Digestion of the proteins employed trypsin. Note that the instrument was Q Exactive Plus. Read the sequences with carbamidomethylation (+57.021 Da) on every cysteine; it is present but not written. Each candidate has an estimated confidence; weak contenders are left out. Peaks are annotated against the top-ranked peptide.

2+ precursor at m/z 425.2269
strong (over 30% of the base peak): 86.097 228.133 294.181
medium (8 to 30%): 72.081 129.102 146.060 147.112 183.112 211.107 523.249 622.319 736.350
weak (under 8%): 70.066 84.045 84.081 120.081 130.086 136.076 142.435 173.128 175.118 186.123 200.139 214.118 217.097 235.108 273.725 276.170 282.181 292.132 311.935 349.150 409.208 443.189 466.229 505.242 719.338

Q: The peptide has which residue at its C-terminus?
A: K, that is, lysine.

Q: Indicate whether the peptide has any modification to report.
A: Modified: yes (deamidation on N6).

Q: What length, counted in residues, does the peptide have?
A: Residues: 8.

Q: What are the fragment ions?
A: 72.081 (imm. V); 84.081 (imm. K-NH3); 86.097 (imm. L/I); 120.081 (imm. F); 129.102 (y1-H2O); 130.086 (y1-NH3); 147.112 (y1); 186.123 (internal NV-CO); 200.139 (a2); 211.107 (b2-NH3); 214.118 (internal NV); 228.133 (b2); 276.170 (y2-H2O); 294.181 (y2); 409.208 (y3); 466.229 (y4); 523.249 (y5); 622.319 (y6); 719.338 (y7-NH3)

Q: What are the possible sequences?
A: LNVGGN(deam)FK, probability 99%